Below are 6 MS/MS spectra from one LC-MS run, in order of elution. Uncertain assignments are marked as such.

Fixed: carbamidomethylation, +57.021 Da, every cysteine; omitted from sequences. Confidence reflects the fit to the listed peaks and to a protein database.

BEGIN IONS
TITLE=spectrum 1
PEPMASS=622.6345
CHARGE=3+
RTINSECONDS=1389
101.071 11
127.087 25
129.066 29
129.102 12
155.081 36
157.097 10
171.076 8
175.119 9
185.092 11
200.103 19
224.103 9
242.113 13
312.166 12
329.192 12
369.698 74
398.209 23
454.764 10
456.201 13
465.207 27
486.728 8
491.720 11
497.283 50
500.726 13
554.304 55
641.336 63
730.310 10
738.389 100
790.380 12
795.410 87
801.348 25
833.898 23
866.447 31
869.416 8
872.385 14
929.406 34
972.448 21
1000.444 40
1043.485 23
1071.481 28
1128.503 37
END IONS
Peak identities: y1+ +R = 175.119; y3+ +GP = 329.192; y5+ +PA = 497.283; y6+ +G = 554.304; y7+ +S = 641.336; y8+ +P = 738.389; y8++ = 369.698; y9+ +G = 795.410; y9++ = 398.209; y10+ +A = 866.447; y18++ = 790.380; y19++ +S = 833.898; y20++ +A = 869.416; b2+ +AG = 129.066; b3+ +A = 200.103; b9+ = 801.348; b10+ +A = 872.385; b11+ +G = 929.406; b11++ = 465.207; b12+ +A = 1000.444; b12++ = 500.726; b13+ +A = 1071.481; b14+ +G = 1128.503; y3-NH3+ = 312.166; b11-H2O++ = 456.201; b12-H2O++ = 491.720; a2+ = 101.071; a12+ = 972.448; a13+ = 1043.485; internal-GP-CO = 127.087; internal-GP = 155.081; internal-PS-CO = 157.097; internal-PS = 185.092; internal-GPS-H2O = 224.103; internal-GPS = 242.113
Leading candidate: AGASGDRGEAGAAGPSGPAGPR - 99%
PTMs: none; Bonds covered: 14 of 21; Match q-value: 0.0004; Neutral mass: 1864.882 Da

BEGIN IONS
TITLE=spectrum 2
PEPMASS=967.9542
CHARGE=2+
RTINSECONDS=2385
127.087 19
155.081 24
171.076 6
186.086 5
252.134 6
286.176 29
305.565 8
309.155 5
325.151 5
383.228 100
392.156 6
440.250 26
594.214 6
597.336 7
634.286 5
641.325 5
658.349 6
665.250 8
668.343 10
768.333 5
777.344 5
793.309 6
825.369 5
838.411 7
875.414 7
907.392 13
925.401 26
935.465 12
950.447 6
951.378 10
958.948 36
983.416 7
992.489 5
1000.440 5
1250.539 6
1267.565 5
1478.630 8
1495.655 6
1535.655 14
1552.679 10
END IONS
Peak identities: y3+ +PGL = 286.176; y4+ +P = 383.228; y5+ +G = 440.250; y7+ +PM = 668.343; y9+ +P[+15.9949]G = 838.411; y10+ +P = 935.465; y11+ +G = 992.489; y19++ = 875.414; b2+ +QG = 186.086; b11+ = 1000.440; b14+ +PP[+15.9949]G = 1267.565; b14++ = 634.286; b16+ +PM = 1495.655; b17+ +G = 1552.679; b18++ +P = 825.369; b11-NH3+ = 983.416; b14-NH3+ = 1250.539; b16-NH3+ = 1478.630; b17-NH3+ = 1535.655; b17-NH3++ = 768.333; parent-H2O++ = 958.948; internal-GP-CO = 127.087; internal-GP = 155.081; internal-P[+15.9949]G = 171.076; internal-GPP = 252.134; internal-GPPG = 309.155; internal-GPP[+15.9949]G = 325.151
Leading candidate: QGPSGSSGERGPP[+15.9949]GPMGPPGL - 90%
PTMs: oxidation on P13; Bonds covered: 8 of 20; Neutral mass: 1933.894 Da

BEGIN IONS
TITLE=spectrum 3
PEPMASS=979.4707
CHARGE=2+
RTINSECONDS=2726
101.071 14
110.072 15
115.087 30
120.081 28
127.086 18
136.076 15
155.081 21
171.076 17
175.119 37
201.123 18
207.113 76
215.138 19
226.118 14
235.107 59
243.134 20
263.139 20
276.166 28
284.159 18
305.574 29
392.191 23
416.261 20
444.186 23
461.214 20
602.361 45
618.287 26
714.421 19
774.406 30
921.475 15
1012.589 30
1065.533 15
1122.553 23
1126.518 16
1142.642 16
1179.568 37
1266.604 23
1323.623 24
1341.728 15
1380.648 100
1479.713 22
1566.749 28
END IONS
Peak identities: y1+ +R = 175.119; y2+ +T = 276.166; y5+ +NLV = 602.361; y7+ +GD = 774.406; y8+ +F = 921.475; y10+ +GS = 1065.533; y11+ +G = 1122.553; y12+ +G = 1179.568; y13+ +S = 1266.604; y14+ +G = 1323.623; y15+ +G = 1380.648; y16+ +V = 1479.713; y17+ +S = 1566.749; b2+ +SF = 235.107; b4-NH3+ = 461.214; a2+ = 207.113; internal-VT = 201.123; immonium F = 120.081
Leading candidate: SFRSVGGSGGGSFGDNLVTR isolated at M+1 - 90%
PTMs: none; Bonds covered: 14 of 19; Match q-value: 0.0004; Neutral mass: 1956.927 Da (M+1 peak)

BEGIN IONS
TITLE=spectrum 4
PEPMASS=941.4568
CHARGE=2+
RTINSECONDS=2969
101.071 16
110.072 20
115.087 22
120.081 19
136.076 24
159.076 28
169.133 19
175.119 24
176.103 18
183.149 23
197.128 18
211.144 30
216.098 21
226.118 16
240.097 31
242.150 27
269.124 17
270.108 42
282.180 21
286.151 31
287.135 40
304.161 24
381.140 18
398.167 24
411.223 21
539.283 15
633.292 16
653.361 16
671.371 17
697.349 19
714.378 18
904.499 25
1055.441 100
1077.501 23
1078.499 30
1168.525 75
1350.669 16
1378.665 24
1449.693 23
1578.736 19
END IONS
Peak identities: y1+ +R[+0.9840] = 176.103; y2+ +Q = 304.161; y6+ = 714.378; b9+ = 1055.441; b10+ +L = 1168.525; b11++ +P = 633.292; b12+ +L = 1378.665; b13+ +A = 1449.693; b14+ +E = 1578.736; y1-NH3+ = 159.076; y2-H2O+ = 286.151; y2-NH3+ = 287.135; y6-NH3+ = 697.349; a12+ = 1350.669; internal-LP-CO = 183.149; internal-LP = 211.144; internal-PLA = 282.180; internal-PLAE = 411.223; internal-PLAEQ = 539.283; immonium Q = 101.071; immonium F = 120.081; immonium Y = 136.076
Leading candidate: AYTGREFDDLPLAEQR[+0.9840] - 80%
Neutral mass: 1880.899 Da

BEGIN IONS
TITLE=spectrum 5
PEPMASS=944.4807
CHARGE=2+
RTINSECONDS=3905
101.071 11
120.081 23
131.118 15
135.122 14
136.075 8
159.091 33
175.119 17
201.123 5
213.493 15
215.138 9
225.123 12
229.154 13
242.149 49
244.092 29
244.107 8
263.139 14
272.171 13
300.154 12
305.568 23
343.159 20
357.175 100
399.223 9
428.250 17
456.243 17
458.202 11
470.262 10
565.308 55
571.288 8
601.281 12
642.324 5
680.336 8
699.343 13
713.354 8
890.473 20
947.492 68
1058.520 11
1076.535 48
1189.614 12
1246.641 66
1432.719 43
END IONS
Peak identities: y1+ +R = 175.119; y5+ = 565.308; y6+ +D = 680.336; y8+ +PI = 890.473; y9+ +G = 947.492; y10+ +E = 1076.535; y11+ +I = 1189.614; y12+ +G = 1246.641; y13+ +W = 1432.719; b2+ +IQ = 242.149; b3+ +D = 357.175; b4+ +V = 456.243; b5+ +W = 642.324; b6+ +G = 699.343; y10-H2O+ = 1058.520; b2-NH3+ = 225.123; a4+ = 428.250; internal-QD = 244.092; internal-WG = 244.107; internal-GIE = 300.154; internal-QDV = 343.159; internal-DVWG = 458.202; immonium Q = 101.071; immonium F = 120.081; immonium W = 159.091
Leading candidate: IQDVWGIEGPIDAAFTR - 99%
PTMs: none; Bonds covered: 11 of 16; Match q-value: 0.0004; Neutral mass: 1886.947 Da

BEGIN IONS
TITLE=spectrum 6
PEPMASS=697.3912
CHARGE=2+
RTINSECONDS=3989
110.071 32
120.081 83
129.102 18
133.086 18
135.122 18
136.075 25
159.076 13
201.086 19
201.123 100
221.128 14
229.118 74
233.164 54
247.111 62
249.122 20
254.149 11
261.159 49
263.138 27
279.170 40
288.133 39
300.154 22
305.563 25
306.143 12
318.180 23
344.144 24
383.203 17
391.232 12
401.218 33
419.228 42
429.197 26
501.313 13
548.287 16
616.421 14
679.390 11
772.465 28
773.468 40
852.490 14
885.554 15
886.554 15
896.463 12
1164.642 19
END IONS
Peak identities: y3+ +HNL = 383.203; y7+ = 852.490; b2+ +DI = 229.118; b3+ +A = 300.154; b4+ +E = 429.197; a2+ = 201.123; immonium H = 110.071
Leading candidate: DIAEIIKDIHNL - 45%
Neutral mass: 1392.768 Da

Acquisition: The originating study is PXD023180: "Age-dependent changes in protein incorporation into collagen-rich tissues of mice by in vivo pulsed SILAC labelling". Origin (species): Mus musculus. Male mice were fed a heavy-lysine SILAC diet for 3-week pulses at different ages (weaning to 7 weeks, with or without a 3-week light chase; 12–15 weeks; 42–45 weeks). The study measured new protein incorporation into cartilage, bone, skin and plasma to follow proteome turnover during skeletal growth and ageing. Experimental condition: treatment: pulsed SILAC heavy lysine diet. The digest was prepared with trypsin. Dissociation method: HCD.